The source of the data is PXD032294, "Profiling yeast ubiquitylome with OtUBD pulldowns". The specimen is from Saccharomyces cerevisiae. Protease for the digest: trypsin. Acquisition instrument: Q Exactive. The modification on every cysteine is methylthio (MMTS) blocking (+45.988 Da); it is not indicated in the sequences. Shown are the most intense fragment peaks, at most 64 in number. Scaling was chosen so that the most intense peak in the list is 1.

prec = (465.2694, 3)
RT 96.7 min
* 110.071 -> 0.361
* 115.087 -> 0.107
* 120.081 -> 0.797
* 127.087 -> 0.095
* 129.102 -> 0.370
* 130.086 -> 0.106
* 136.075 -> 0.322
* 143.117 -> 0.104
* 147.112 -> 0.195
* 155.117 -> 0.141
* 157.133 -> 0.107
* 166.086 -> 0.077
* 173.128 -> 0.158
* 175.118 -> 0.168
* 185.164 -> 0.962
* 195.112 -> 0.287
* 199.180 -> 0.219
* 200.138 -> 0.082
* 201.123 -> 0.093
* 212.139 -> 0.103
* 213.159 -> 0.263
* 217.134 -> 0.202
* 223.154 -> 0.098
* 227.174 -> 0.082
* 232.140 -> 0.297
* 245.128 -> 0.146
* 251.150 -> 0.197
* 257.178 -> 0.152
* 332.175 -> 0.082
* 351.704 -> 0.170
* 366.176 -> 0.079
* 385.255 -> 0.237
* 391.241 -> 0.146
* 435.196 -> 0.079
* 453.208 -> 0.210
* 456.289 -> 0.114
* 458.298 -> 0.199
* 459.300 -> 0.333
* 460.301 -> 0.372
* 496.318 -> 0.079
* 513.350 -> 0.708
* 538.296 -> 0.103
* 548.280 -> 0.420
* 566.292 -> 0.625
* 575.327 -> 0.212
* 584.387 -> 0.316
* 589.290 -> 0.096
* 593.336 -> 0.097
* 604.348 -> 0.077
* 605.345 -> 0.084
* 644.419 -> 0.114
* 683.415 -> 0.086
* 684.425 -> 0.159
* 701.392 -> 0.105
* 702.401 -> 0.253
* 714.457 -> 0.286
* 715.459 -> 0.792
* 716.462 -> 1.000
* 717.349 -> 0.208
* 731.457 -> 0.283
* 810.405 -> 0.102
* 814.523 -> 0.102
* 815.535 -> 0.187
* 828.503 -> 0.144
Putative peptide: HLDSLPFAPLRK (firm, 99%)
Modifications: none
Formula: C65H104N18O16
Theoretical neutral mass: 1392.7878 Da
Precursor error: -1.0 ppm
Cleavages seen: 8 of 11
Protein: Uncharacterized glycosyl hydrolase YBR056W (YBR056W, P38081)
Position in protein: 137-148
Observed mass: 1392.786 Da
Order taken from the database: H1-L2, P9-R11
Peak annotations:
F immonium	120.081
y(4)	513.350
b(5)	566.292
b(5)-H2O	548.280
y(1)-H2O	129.102
H immonium	110.071
y(5)	584.387
y(6)	731.457
b(4)	453.208
b(2)	251.150
y(1)	147.112
y(4)^2+	257.178
y(7)	828.503
y(1)-NH3	130.086
a(5)	538.296
b(7)	810.405
a(2)	223.154
y(3)-NH3^2+	200.138
b(6)^2+	332.175
y(4)-NH3	496.318
b(4)-H2O	435.196
b(3)	366.176